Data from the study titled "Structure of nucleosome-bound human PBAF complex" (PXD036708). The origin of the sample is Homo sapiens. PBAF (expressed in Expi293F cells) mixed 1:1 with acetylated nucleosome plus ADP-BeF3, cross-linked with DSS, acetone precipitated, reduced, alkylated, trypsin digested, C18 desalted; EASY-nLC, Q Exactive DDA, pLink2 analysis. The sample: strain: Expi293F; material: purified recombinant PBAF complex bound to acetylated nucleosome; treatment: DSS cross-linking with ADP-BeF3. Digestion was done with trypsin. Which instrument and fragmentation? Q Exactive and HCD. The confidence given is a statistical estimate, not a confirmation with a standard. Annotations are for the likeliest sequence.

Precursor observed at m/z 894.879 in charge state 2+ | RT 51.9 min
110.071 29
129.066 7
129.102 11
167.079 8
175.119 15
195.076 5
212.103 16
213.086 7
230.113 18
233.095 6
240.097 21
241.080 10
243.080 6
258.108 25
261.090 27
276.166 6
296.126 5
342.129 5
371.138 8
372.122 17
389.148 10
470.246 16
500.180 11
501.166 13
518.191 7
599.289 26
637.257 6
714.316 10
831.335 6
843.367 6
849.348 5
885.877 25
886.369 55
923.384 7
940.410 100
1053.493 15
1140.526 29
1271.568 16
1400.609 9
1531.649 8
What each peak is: y1 +R (175.119); y2 +T (276.166); y4 +GH (470.246); y5 +E (599.289); y6 +D (714.316); y8 +PE (940.410); y9 +L (1053.493); y10 +S (1140.526); y11 +M (1271.568); y12 +E (1400.609); y13 +M (1531.649); b2 +QE (258.108); b3 +M (389.148); b4 +E (518.191); b7 +MSL (849.348); y8-NH3 (923.384); b2-H2O (240.097); b2-NH3 (241.080); b3-H2O (371.138); b3-NH3 (372.122); b4-H2O (500.180); b4-NH3 (501.166); b7-H2O (831.335); a2 (230.113); precursor-H2O++ (885.877); precursor-NH3++ (886.369); int EM-CO (233.095); int EM-H2O (243.080); int EM (261.090); int PED (342.129); imm. H (110.071)
Best candidate: QEMEMSLPEDEGHTR
Estimated confidence: 0.99
Close rivals: none in contention
Mods: none; Elemental formula: C71H113N21O29S2; Calculated monoisotopic mass: 1787.7454 Da; Explained intensity: 89%; Bonds covered: 11 of 14; Protein: Bromodomain-containing protein 7 (BRD7, Q9NPI1); Location: 477-491; Organism: Homo sapiens; Observed mass: 1787.743 Da; Peptide ends: one end was not made by the enzyme; Order not shown by the fragments: Q1-E2, P8-E9, G12-H13